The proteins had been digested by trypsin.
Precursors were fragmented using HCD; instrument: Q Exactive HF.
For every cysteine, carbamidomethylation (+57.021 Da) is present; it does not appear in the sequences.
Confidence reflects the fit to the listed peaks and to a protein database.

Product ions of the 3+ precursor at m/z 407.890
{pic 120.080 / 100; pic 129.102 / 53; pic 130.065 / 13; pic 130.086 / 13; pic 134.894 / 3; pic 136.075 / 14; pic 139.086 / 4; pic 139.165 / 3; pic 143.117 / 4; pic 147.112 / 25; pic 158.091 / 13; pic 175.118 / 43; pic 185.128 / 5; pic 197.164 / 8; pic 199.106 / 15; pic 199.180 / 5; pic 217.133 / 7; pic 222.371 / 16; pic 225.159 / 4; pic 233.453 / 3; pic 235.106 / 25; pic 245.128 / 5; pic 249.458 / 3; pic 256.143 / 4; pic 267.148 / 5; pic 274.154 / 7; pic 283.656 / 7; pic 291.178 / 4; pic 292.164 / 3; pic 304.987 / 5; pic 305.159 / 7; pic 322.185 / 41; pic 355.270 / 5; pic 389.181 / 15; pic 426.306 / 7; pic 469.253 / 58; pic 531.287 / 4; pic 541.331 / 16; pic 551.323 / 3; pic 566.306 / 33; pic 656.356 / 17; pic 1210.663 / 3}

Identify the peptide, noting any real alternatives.
KLLADDPFFR 0.99

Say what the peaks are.
120.080 (Imm-F), 158.091 (y1-NH3+), 175.118 (y1+), 185.128 (LA internal), 217.133 (PF-CO internal), 225.159 (b2-NH3+), 245.128 (PF internal), 283.656 (y4++), 305.159 (y2-NH3+), 322.185 (y2+), 355.270 (b3+), 426.306 (b4+), 469.253 (y3+), 541.331 (b5+), 566.306 (y4+), 656.356 (b6+)

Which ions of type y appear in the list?
y1, y2, y3 and y4.

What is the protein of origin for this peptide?
Atypical kinase COQ8B, mitochondrial (Coq8b, Q566J8), residues 300 to 309.